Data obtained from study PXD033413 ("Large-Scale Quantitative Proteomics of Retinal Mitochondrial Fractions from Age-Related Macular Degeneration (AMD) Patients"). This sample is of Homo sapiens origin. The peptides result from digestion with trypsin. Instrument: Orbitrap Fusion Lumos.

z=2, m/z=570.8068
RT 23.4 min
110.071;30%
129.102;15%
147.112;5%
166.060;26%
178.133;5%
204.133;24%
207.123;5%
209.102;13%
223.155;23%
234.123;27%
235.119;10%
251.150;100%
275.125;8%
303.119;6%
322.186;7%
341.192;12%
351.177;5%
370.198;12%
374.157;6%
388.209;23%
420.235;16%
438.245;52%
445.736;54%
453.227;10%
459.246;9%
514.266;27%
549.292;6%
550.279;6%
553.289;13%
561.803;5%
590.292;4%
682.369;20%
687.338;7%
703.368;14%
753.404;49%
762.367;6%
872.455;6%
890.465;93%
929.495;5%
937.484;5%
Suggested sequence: LHHALMPHGK (firm, 99%)
Calculated mass: 1139.6022 Da
Mass error: -2.8 ppm
Share of listed intensity explained: 83%
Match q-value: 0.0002
Protein match: NADH dehydrogenase [ubiquinone] 1 alpha subcomplex subunit 9, mitochondrial (NDUFA9, Q16795)
Position in protein: 36-45
Order taken from the database: L5-M6
Assigned peaks:
* 110.071 = imm. H
* 129.102 = y(1)-H2O
* 147.112 = y(1)
* 204.133 = y(2)
* 207.123 = PH-CO internal
* 209.102 = HA internal
* 223.155 = a(2)
* 235.119 = PH internal
* 251.150 = b(2)
* 275.125 = HH internal
* 322.186 = HAL internal
* 341.192 = y(3)
* 370.198 = b(3)-H2O
* 388.209 = b(3)
* 420.235 = y(4)-H2O
* 438.245 = y(4)
* 445.736 = y(8)^2
* 453.227 = HALM internal
* 459.246 = b(4)
* 514.266 = y(9)^2
* 561.803 = prec-H2O^2
* 682.369 = y(6)
* 703.368 = b(6)
* 753.404 = y(7)
* 890.465 = y(8)
* 937.484 = b(8)